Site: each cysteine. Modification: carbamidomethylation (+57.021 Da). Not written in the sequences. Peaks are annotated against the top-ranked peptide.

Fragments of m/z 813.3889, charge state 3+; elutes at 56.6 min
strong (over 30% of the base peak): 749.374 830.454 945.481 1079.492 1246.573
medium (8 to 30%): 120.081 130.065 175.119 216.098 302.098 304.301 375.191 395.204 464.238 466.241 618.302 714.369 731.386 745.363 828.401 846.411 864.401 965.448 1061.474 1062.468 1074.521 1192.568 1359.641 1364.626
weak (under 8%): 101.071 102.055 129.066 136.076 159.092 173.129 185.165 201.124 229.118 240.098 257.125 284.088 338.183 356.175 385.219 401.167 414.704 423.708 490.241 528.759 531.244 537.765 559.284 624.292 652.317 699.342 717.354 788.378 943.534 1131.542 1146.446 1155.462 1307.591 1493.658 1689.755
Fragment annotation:
y1	175.119
y2	338.183
y3	395.204
y4	466.241
y5	652.317
y6	749.374
y6++	375.191
y7	864.401
y8	965.448
y9	1079.492
y10	1192.568
y11	1307.591
y12	1364.626
y13	1493.658
b3	385.219
b5	559.284
b6	745.363
b7	846.411
b7++	423.708
b8	945.481
b9	1074.521
b9++	537.765
b10	1131.542
b11	1246.573
y9-H2O	1061.474
y9-NH3	1062.468
y9-H2O++	531.244
b7-H2O	828.401
b7-H2O++	414.704
b8-H2O++	464.238
b9-H2O++	528.759
int AG-CO	101.071
int AG	129.066
int TV-CO	173.129
int TV	201.124
int NT	216.098
int EV	229.118
int EGD-H2O	284.088
int EGD	302.098
int VEGD	401.167
immonium E	102.055
immonium Y	136.076
immonium W	159.092
Suggested sequence: REVSSWTVEGDINTDPWAGYR
Assignment confidence: 0.99
Elemental formula: C107H156N30O36
Calculated monoisotopic mass: 2437.1299 Da
Error: +6.2 ppm
Matched intensity: 77%
From protein: Methionine aminopeptidase 1 (METAP1, P53582)
Residues: 62-82
Residues whose order the peaks leave open: R1-V3

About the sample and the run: The sample was prepared from Homo sapiens. Sample conditions: strain: U2OS; material: cells; method: Q Exactive HF; fraction: F3. Peptides were generated by digestion with trypsin. Fragmented using HCD.